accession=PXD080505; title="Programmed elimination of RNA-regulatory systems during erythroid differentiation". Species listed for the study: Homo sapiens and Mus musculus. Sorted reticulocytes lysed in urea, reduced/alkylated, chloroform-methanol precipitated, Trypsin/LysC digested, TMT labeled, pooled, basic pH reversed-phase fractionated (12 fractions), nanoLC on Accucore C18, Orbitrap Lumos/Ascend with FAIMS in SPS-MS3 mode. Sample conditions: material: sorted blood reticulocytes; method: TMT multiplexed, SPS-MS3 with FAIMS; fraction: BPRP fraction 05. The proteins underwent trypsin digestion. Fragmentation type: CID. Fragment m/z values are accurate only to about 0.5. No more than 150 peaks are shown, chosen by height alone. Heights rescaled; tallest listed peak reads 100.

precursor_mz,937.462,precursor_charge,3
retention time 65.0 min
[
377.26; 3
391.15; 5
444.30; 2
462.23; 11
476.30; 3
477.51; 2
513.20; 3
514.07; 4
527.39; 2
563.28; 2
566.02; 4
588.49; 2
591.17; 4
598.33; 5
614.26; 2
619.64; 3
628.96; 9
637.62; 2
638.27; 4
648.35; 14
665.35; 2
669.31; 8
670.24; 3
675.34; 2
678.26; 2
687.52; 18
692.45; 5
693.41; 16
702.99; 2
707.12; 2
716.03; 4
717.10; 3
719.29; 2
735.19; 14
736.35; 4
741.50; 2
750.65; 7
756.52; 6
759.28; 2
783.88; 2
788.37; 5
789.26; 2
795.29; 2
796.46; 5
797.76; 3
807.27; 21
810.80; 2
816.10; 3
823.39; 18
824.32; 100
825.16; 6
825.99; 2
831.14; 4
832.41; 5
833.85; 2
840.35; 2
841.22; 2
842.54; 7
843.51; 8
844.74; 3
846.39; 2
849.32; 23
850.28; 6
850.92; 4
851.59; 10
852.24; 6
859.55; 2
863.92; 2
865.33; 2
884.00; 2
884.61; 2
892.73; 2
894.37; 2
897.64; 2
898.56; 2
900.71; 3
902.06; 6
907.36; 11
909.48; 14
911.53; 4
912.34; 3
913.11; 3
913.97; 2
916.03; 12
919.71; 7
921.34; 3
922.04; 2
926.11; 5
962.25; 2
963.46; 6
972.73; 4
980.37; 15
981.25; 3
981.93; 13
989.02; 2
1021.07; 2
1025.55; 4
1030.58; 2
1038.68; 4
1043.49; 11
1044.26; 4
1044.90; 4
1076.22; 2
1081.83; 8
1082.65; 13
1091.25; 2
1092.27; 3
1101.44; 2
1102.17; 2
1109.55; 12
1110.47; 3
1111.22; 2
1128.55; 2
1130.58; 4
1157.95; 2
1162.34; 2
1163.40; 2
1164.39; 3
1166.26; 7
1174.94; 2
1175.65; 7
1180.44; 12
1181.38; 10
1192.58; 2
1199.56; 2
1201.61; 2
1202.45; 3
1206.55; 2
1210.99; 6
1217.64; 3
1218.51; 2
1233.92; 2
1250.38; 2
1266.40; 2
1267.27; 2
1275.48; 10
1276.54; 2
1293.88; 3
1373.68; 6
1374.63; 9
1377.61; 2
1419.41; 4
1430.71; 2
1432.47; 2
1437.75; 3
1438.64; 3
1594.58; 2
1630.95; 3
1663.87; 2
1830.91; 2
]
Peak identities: 391.15 is y3; 462.23 is y4; 591.17 is y5; 648.35 is y6; 735.19 is y7; 849.32 is y8; 980.37 is y9; 1109.55 is y10; 1180.44 is y11; 719.29 is y14++; 598.33 is b4; 669.31 is b5; 756.52 is b6; 843.51 is b7; 1043.49 is b9; 1130.58 is b10; 1217.64 is b11; 1373.68 is b13; 687.52 is b13++; 1430.71 is b14; 1630.95 is b16; 851.59 is b17++; 1830.91 is b18; 916.03 is b18++; 981.93 is b19++; 1025.55 is b9-H2O; 907.36 is b18-H2O++ or b18-NH3++; 1275.48 is y12-H2O or b25++; 670.24 is b5 isotope; 736.35 is y7 isotope; 850.28 is y8 isotope; 981.25 is y9 isotope; 1181.38 is y11 isotope; 1218.51 is b11 isotope
Candidates, best first:
  [TMT6plex]-PSLAASSSLSSGVGSLAEMNSGEAESR (prob. 98%)
Chemical formula: C111[13C]4H193N32[15N]O46S
Bonds covered: 18 of 26
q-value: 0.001
Protein match: E3 ubiquitin-protein ligase makorin-1 (Mkrn1, Q9QXP6)
Position in protein: 126-152
Protein's organism: Mus musculus
Measured neutral mass: 2809.364 Da
Residues the ladder does not order: P1-A4, S8-L9, G12-V13, S15-L16, E25-R27